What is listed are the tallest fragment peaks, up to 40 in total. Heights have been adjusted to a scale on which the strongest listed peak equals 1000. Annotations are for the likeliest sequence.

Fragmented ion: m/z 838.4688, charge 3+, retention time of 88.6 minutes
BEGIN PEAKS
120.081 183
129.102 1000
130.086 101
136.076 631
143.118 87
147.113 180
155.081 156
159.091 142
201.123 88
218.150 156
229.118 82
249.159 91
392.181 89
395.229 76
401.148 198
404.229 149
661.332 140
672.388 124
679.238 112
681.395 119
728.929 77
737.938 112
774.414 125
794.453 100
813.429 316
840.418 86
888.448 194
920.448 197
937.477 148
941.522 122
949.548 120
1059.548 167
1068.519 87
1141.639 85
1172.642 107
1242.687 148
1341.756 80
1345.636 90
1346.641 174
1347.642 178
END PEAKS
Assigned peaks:
120.081	Imm-F
129.102	y1-H2O
130.086	y1-NH3
147.113	y1
201.123	y2-NH3
218.150	y2
404.229	b3
813.429	y7
941.522	y8
1059.548	b10
1141.639	y10
1172.642	b11
1242.687	y11
1341.756	y12
Hits:
1. KFQVGQQVSGIVTSIKPFGFFAK (90%)
Modifications: none; Chemical formula: C120H185N29O30; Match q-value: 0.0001; From protein: (E)-4-hydroxy-3-methyl-but-2-enyl pyrophosphate reductase (Ferpe_1885, H9UEJ1); Residues: 583-605; Species: Fervidobacterium pennivorans; Precursor neutral mass: 2512.385 Da; Order not shown by the fragments: K1-Q3, V4-G10, S14-I15, P17-F21

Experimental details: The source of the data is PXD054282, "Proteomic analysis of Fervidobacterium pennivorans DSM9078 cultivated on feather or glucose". Organism of origin: Fervidobacterium pennivorans DSM 9078. enzyme=trypsin. Acquisition was done on Orbitrap Exploris 480.